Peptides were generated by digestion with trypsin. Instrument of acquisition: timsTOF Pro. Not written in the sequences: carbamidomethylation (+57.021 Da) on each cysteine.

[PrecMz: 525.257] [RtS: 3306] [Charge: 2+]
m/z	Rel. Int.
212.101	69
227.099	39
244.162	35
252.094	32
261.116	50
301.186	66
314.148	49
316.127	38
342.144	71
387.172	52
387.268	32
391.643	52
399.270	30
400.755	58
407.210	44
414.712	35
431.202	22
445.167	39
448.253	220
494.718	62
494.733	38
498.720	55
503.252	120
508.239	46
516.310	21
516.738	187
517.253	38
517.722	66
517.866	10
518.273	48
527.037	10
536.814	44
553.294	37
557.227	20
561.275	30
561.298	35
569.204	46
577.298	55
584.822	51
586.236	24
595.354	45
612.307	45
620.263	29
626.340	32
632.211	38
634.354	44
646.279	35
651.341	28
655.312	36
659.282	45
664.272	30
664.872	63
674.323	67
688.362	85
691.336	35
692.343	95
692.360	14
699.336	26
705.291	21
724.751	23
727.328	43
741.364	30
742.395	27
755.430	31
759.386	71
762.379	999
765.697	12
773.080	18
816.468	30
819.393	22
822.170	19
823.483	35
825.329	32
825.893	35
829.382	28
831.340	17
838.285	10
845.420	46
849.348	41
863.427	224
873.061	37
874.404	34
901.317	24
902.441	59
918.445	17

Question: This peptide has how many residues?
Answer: Number of residues: 9.

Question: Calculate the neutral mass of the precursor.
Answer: First m/z − 1.00728, then × 2: 1048.499 Da.

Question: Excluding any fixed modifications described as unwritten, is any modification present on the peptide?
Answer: Nope.

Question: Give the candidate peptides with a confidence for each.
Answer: {"WTANEFGPK": 0.99}

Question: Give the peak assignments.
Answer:
y2+	244.162
y3+	301.186
y4+	448.253
y5+	577.298
y6+	691.336
y7+	762.379
y8+	863.427
y6-NH3+	674.323
y8-H2O+	845.420
precursor-NH3++	516.738

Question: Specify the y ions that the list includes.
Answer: y2, y3, y4, y5, y6, y7 and y8.

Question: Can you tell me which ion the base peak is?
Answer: Ion y7+ is the peak at m/z 762.379: the last 7 residues (ANEFGPK), charge 1+.